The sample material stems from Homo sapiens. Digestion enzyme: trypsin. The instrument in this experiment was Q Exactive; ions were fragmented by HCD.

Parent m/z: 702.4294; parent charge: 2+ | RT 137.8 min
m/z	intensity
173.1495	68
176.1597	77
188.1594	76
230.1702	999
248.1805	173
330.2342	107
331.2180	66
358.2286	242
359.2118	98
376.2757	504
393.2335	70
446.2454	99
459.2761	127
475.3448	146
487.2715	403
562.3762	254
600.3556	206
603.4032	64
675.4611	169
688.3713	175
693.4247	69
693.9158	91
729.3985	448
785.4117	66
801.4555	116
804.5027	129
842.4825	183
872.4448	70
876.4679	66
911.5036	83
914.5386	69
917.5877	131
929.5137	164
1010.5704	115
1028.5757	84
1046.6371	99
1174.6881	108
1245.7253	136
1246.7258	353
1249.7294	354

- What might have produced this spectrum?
  [+229.1629]-QELELSVK[+229.1629]
Estimated probability: 99%

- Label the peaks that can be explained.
  376.2757 = y1, 475.3448 = y2, 562.3762 = y3, 675.4611 = y4, 804.5027 = y5, 917.5877 = y6, 1046.6371 = y7, 358.2286 = b1, 487.2715 = b2, 600.3556 = b3, 729.3985 = b4, 842.4825 = b5, 929.5137 = b6, 1028.5757 = b7, 911.5036 = b6-H2O, 1010.5704 = b7-H2O, 330.2342 = a1, 459.2761 = a2, 693.4247 = precursor-H2O^2, 693.9158 = precursor-NH3^2, 230.1702 = cleaved tag

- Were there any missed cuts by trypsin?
  No site was missed.